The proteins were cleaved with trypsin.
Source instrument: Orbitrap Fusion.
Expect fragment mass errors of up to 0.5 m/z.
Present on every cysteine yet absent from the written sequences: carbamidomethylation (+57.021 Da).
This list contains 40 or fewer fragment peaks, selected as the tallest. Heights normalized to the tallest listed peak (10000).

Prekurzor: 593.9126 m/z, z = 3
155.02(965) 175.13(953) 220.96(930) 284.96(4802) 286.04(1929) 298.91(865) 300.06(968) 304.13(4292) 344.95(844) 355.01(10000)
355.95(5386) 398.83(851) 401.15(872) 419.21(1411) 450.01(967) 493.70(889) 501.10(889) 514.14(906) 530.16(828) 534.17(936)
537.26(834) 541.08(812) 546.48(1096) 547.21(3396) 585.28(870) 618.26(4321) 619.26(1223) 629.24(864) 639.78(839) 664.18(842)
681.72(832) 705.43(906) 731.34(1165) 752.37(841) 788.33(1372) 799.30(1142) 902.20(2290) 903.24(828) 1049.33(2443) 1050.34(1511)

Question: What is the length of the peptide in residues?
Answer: 15 residues.

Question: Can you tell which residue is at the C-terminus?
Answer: Arginine, i.e. R.

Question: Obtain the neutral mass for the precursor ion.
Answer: In daltons, 1778.716, from (m/z − 1.00728) × 3.

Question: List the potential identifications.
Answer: {"DAM(+15.99)NHDSDFIAQDER": 0.99}

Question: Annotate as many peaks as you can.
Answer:
- 618.26: y5
- 304.13: y2
- 547.21: y4
- 1049.33: b9
- 902.20: b8
- 1050.34: b9 iso1
- 419.21: y3
- 788.33: y13-H2O²⁺
- 619.26: y5 iso1
- 731.34: y6
- 175.13: y1
- 401.15: y3-H2O
- 585.28: b5
- 681.72: b12²⁺
- 530.16: y4-NH3
- 903.24: b8 iso1
- 541.08: y9²⁺

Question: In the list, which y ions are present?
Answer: y1, y2, y3, y4, y5, y6 and y9.

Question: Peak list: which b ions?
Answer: b5, b8, b9 and b12.